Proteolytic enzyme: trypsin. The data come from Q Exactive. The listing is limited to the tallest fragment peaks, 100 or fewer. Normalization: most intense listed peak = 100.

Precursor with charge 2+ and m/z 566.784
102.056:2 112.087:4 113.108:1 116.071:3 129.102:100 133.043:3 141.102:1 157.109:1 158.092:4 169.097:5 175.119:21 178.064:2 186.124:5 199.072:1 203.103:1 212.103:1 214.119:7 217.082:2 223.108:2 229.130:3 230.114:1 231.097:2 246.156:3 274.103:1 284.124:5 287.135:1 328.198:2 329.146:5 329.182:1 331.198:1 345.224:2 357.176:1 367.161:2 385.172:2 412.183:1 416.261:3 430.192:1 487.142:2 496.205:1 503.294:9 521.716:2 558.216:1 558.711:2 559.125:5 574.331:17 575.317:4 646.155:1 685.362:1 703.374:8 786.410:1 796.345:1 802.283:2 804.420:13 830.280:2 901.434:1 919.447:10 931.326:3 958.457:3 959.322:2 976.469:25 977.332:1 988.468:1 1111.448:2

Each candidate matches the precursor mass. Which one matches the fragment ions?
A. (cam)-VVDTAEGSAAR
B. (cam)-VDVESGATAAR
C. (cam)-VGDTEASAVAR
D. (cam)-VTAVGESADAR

Answer: C
How many b and y ions match? 4 for A, 4 for B, 14 for C and 5 for D.

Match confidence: fairly confident
Fragment matches:
immonium E 102.06
immonium R-NH3 112.09
a1 129.10
y1-H2O 157.11
y1-NH3 158.09
y1 175.12
a2 186.12
int DT-H2O 199.07
int TE-CO 203.10
int ASA-H2O 212.10
b2 214.12
int DT 217.08
y2-NH3 229.13
int ASA 230.11
int TE 231.10
y2 246.16
int GDT 274.10
y3-NH3 328.20
b3 329.15
int ASAV 329.18
y3 345.22
b4-H2O 412.18
y4 416.26
b4 430.19
y5 503.29
y6 574.33
y7-H2O 685.36
y7 703.37
y8-H2O 786.41
y8 804.42
y9-H2O 901.43
y9 919.45
b10 958.46
y10 976.47